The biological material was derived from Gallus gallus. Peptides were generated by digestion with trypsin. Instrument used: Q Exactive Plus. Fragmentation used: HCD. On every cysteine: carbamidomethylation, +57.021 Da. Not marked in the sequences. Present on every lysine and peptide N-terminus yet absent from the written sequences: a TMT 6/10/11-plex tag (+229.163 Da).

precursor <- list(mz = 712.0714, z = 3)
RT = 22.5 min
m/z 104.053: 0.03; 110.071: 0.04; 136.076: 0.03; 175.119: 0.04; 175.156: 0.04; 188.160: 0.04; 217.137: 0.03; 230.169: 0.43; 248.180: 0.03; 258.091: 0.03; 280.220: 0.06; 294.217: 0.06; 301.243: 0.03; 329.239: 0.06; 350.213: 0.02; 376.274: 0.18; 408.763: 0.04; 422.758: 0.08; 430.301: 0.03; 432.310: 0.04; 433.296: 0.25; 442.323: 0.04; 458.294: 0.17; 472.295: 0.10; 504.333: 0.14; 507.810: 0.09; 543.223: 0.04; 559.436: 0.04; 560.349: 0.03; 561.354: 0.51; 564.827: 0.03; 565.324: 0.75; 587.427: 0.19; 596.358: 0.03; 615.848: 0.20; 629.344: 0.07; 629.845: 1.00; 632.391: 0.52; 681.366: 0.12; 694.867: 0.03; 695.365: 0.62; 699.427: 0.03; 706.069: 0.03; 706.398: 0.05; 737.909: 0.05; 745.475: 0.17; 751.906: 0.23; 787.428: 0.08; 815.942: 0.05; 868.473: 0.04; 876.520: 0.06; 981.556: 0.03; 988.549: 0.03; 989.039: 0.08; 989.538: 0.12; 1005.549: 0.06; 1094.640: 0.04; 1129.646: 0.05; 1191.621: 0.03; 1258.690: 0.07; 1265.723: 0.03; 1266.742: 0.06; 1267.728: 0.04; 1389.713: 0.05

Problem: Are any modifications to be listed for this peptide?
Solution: None to report.

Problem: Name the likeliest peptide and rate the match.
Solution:
1. KPCVADEMLAGAGK (confident, 99%)

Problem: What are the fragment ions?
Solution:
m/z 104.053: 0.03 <imm M>; 110.071: 0.04 <?>; 136.076: 0.03 <?>; 175.119: 0.04 <?>; 175.156: 0.04 <?>; 188.160: 0.04 <?>; 217.137: 0.03 <?>; 230.169: 0.43 <cleaved tag>; 248.180: 0.03 <?>; 258.091: 0.03 <internal PC>; 280.220: 0.06 <?>; 294.217: 0.06 <b1++>; 301.243: 0.03 <?>; 329.239: 0.06 <?>; 350.213: 0.02 <?>; 376.274: 0.18 <y1>; 408.763: 0.04 <?>; 422.758: 0.08 <b3++>; 430.301: 0.03 <?>; 432.310: 0.04 <?>; 433.296: 0.25 <y2>; 442.323: 0.04 <?>; 458.294: 0.17 <?>; 472.295: 0.10 <b4++>; 504.333: 0.14 <y3>; 507.810: 0.09 <b5++>; 543.223: 0.04 <internal PCVAD>; 559.436: 0.04 <a1>; 560.349: 0.03 <?>; 561.354: 0.51 <y4>; 564.827: 0.03 <?>; 565.324: 0.75 <b6++>; 587.427: 0.19 <b1>; 596.358: 0.03 <?>; 615.848: 0.20 <?>; 629.344: 0.07 <?>; 629.845: 1.00 <b7++>; 632.391: 0.52 <y5>; 681.366: 0.12 <?>; 694.867: 0.03 <?>; 695.365: 0.62 <b8++>; 699.427: 0.03 <?>; 706.069: 0.03 <p-H2O+++>; 706.398: 0.05 <p-NH3+++>; 737.909: 0.05 <?>; 745.475: 0.17 <y6>; 751.906: 0.23 <b9++>; 787.428: 0.08 <b10++>; 815.942: 0.05 <b11++>; 868.473: 0.04 <?>; 876.520: 0.06 <y7>; 981.556: 0.03 <?>; 988.549: 0.03 <?>; 989.039: 0.08 <?>; 989.538: 0.12 <?>; 1005.549: 0.06 <y8>; 1094.640: 0.04 <?>; 1129.646: 0.05 <b6>; 1191.621: 0.03 <y10>; 1258.690: 0.07 <b7>; 1265.723: 0.03 <?>; 1266.742: 0.06 <?>; 1267.728: 0.04 <?>; 1389.713: 0.05 <b8>
Likely also present: VLINSAGYK, charge 2, m/z 711.94; its peaks: 442.32 = b2, 596.36 = y3, 868.47 = y6, 981.56 = y7, 1094.64 = y8